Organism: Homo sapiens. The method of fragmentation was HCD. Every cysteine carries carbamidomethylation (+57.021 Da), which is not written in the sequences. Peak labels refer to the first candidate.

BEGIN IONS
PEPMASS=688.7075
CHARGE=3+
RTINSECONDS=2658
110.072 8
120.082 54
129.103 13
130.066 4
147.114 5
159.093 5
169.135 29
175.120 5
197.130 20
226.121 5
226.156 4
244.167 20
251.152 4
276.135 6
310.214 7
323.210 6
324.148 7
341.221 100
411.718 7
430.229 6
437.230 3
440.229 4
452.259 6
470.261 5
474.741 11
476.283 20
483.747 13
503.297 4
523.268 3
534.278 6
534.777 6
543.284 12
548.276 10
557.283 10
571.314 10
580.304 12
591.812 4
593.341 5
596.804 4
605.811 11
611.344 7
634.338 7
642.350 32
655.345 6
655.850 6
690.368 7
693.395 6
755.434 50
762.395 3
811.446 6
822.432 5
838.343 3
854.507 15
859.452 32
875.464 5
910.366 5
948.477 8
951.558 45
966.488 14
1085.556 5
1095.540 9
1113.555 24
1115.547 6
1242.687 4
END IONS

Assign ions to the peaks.
y1 +K 147.114
y2 +P 244.167
y3 +P 341.221
y4 +E 470.261
y5 +T 571.314
y6 +A 642.350
y7 +L 755.434
y8 +V 854.507
y9 +P 951.558
y9++ 476.283
y11++ +SF 593.341
y12 +G 1242.687
y15++ +HLE 811.446
b4 580.304
b5 +L 693.395
b6 +E 822.432
b6++ 411.718
b7++ +G 440.229
b8 +S 966.488
b8++ 483.747
b9 +F 1113.555
b9++ 557.283
b10++ +P 605.811
b11++ +V 655.345
y1-H2O 129.103
y2-H2O 226.156
y3-H2O 323.210
y4-H2O 452.259
b8-H2O 948.477
b8-H2O++ 474.741
b9-H2O 1095.540
b9-H2O++ 548.276
b10-H2O++ 596.804
a9 1085.556
int. PV-CO 169.135
int. PV 197.130
int. HL 251.152
int. PVL 310.214
int. WH 324.148
int. WHL 437.230
int. PVLATE 611.344
immonium H 110.072
immonium F 120.082
immonium W 159.093
b11++ 13C 655.850

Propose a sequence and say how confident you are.
KQWHLEGSFPVLATEPPK 0.99

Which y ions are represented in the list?
y1, y2, y3, y4, y5, y6, y7, y8, y9, y11, y12 and y15.

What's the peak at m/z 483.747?
The ion b8++ accounts for m/z 483.747: the first 8 residues (KQWHLEGS), charge 2+.

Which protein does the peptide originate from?
Beta-crystallin B1 (CRYBB1, P53674), residues 235 to 252.